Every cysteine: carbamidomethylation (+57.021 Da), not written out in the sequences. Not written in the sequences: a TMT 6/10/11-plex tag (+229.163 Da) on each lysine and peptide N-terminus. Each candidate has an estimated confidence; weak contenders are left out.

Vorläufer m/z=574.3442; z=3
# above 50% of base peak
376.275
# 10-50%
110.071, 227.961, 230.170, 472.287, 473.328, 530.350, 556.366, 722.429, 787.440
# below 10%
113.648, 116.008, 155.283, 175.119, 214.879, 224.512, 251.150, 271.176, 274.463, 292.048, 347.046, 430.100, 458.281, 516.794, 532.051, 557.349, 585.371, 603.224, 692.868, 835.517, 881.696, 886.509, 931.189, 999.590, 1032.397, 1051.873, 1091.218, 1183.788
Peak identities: {"175.119": "y1", "472.287": "y4", "585.371": "y5", "722.429": "y6", "835.517": "y7", "458.281": "b2", "557.349": "b3", "787.440": "b5", "886.509": "b6", "999.590": "b7", "271.176": "y2-17", "110.071": "imm(H)", "230.170": "whole tag"}
Sequences that fit:
* IDVTEVIHLPSIR: 99%
PTMs: only the fixed ones | Molecular formula: C75[13C]4H134N19[15N]O22 | Calculated monoisotopic mass: 1720.0086 Da | Precursor mass error: +1.3 ppm | Intensity explained: 36% | Backbone bonds with an ion: 8 of 12 | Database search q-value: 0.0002 | Organism: Drosophila melanogaster

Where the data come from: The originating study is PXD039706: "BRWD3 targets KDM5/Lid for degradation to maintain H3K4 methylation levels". The material is from Drosophila melanogaster. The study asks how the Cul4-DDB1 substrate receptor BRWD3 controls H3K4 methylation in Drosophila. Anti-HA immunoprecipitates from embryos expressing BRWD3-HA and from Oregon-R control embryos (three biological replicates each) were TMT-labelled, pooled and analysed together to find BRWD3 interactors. Sample details: material: embryos; time: 18-24 h after egg laying; extract: anti-HA immunoprecipitation; mixed conditions: BRWD3-HA IP and Oregon-R control IP, 3 replicates each. The protein sample was treated with trypsin for digestion. Spectra from Orbitrap Fusion, fragmentation method HCD.